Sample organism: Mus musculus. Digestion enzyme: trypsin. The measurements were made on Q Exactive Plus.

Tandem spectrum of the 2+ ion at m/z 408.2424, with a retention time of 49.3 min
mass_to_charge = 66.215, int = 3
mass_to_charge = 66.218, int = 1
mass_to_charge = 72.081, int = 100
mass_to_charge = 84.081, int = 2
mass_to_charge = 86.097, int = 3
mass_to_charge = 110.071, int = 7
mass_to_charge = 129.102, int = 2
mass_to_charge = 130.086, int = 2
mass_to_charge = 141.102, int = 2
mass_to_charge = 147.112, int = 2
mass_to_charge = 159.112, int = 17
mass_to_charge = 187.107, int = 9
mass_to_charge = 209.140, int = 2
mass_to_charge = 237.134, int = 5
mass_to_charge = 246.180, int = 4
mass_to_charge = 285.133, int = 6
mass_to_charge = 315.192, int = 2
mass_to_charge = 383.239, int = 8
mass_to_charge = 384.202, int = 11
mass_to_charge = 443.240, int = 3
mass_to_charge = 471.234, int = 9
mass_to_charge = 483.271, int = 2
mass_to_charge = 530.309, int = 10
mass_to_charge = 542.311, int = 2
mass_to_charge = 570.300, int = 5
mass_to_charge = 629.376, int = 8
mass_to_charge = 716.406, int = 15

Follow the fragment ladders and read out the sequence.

The precursor at m/z 408.2424 with charge 2+ has a neutral mass of 814.470 Da.

y series (read from the C-terminus; start 19.018, water plus a proton):
y1 147.112: +128.094 = K
y2 246.180: +99.068 = V
y3 383.239: +137.059 = H
y4 530.309: +147.070 = F
y5 629.376: +99.067 = V
y6 716.406: +87.030 = S
Step from the last y ion to MH+: 99.07 = V

From the N-terminus, the b series, with one proton (1.007) as its origin:
b2 187.107: +186.100 = tentatively S + V, order unknown
b? 570.300: +383.193 = an unassigned stretch
Step from the last b ion to MH+ less water: 227.17 = tentatively K + V, order unknown

Match: VSVFHVK, calculated mass 814.470 Da.

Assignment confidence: very strong, 99%
Assigned peaks: imm V (72.081), a2 (159.112), y6 (716.406), VFH internal (384.202), y4 (530.309), SVFH internal (471.234), b2 (187.107), y3 (383.239), y5 (629.376), imm H (110.071), FH internal (285.133), b5 (570.300), HV internal (237.134), y2 (246.180), a5 (542.311), y1 (147.112), VFHV internal (483.271), HV-CO internal (209.140), imm K-NH3 (84.081), y1-NH3 (130.086), y5^2+ (315.192), y1-H2O (129.102)